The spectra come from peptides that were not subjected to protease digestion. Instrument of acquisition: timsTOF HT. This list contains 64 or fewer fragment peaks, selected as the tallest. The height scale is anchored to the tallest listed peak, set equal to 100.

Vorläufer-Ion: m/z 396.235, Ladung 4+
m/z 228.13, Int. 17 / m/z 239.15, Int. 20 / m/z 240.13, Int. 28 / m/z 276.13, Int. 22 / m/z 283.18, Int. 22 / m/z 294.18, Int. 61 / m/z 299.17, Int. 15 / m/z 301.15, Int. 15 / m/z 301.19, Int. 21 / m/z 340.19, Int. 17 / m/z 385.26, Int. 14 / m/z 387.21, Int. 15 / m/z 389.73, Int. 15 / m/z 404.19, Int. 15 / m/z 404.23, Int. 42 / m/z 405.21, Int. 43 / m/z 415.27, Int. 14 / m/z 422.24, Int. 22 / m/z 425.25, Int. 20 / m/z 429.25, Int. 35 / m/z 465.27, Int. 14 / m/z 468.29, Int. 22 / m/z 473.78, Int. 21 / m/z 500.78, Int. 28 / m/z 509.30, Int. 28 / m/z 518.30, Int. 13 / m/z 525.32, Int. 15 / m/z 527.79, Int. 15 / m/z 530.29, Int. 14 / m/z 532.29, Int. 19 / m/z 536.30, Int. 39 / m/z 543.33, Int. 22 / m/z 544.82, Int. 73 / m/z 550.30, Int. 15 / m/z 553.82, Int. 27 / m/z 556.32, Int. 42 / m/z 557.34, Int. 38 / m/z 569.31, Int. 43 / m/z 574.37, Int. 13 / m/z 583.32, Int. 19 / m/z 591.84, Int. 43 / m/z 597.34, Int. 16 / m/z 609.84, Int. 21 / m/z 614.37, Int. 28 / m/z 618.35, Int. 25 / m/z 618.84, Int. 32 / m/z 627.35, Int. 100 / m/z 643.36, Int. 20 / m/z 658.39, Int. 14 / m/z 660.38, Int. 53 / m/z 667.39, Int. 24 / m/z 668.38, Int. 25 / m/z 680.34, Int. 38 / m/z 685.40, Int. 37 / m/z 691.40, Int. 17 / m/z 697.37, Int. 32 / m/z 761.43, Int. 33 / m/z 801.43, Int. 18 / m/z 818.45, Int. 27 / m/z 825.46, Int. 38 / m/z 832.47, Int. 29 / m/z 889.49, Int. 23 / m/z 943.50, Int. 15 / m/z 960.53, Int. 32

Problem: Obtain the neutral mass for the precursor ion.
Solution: Taking the proton mass 1.00728 off the m/z and then multiplying by 4 gives 1580.911 Da.

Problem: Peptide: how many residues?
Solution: Number of residues: 14.

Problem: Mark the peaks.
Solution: 294.18 -> y2 | 422.24 -> y3 | 569.31 -> y4 | 697.37 -> y5 | 825.46 -> y6 | 556.32 -> y9²⁺ | 591.84 -> y10²⁺ | 627.35 -> y11²⁺ | 691.40 -> y12²⁺ | 404.23 -> y3-H2O | 405.21 -> y3-NH3 | 680.34 -> y5-NH3 | 583.32 -> y10-NH3²⁺ | 618.35 -> y11-H2O²⁺ | 618.84 -> y11-NH3²⁺ | 283.18 -> internal TKA-H2O | 301.19 -> internal TKA | 385.26 -> internal KKQ | 404.19 -> internal QFQ | 415.27 -> internal GTKK | 532.29 -> internal KQFQ

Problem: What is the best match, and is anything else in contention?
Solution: VTKAAGTKKQFQKF
Posterior probability: 0.99
Next best: nothing close

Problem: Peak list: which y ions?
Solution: y2, y3, y4, y5, y6, y9, y10, y11 and y12.

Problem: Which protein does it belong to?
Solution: Small ribosomal subunit protein uS17 (Rps11, P62281), residues 145 to 158 (shared; other genes: 1).

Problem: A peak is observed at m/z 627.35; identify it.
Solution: m/z 627.35, ion y11²⁺, the last 11 residues (AAGTKKQFQKF), charge 2+.